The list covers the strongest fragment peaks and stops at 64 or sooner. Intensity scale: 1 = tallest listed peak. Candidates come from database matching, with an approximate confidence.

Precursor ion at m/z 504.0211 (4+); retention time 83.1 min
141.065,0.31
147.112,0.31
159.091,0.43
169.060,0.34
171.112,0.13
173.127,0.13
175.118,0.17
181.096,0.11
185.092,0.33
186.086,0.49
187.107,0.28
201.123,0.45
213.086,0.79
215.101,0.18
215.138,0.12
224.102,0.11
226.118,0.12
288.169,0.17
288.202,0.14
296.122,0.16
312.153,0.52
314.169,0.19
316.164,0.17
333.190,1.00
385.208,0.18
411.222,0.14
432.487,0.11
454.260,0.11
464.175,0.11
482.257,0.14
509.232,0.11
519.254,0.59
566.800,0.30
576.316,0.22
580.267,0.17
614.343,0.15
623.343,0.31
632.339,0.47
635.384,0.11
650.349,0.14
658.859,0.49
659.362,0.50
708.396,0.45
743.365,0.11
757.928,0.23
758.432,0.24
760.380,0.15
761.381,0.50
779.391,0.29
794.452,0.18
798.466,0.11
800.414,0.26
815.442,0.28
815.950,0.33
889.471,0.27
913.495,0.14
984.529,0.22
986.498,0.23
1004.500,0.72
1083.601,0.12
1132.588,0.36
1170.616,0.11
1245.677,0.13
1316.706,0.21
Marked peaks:
y1 147.112
y2 333.190
y4 519.254
y5 632.339
y6 761.381
y7 889.471
y8 1004.500
y9 1132.588
y9++ 566.800
y10 1245.677
y10++ 623.343
y11 1316.706
y11++ 658.859
y12++ 708.396
y13++ 757.928
y14++ 815.442
y15+++ 576.316
y15++++ 432.487
b2 186.086
y2-NH3 316.164
y6-H2O 743.365
y8-H2O 986.498
y10-H2O++ 614.343
y11-NH3++ 650.349
b2-NH3 169.060
b6-H2O 580.267
internal VA 171.112
internal PD-CO 185.092
internal DV-CO 187.107
internal PD 213.086
internal DV 215.101
internal PDV 312.153
internal DVV 314.169
internal DVVA 385.208
internal PDVV 411.222
internal PDVVA 482.257
imm. W 159.091
y11++ M+1 659.362
y13++ M+1 758.432
y14++ M+1 815.950
Proposed sequence: ANTPDVVALKDKELGEWK
Conf.: very strong
Modifications: none
Monoisotopic mass: 2012.0579 Da
Error: -1.3 ppm
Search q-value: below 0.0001
Measured neutral mass: 2012.055 Da
Order not fixed by the main ion series: A1-N2, G15-E16

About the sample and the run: The sample comes from Mytilus edulis. Recorded for this sample: material: digestive gland mitochondria; extract: phosphoprotein enrichment; treatment: hypoxia-reoxygenation (10 min anoxia, 15 min reoxygenation). The sample was digested using trypsin. Acquisition instrument: Q Exactive.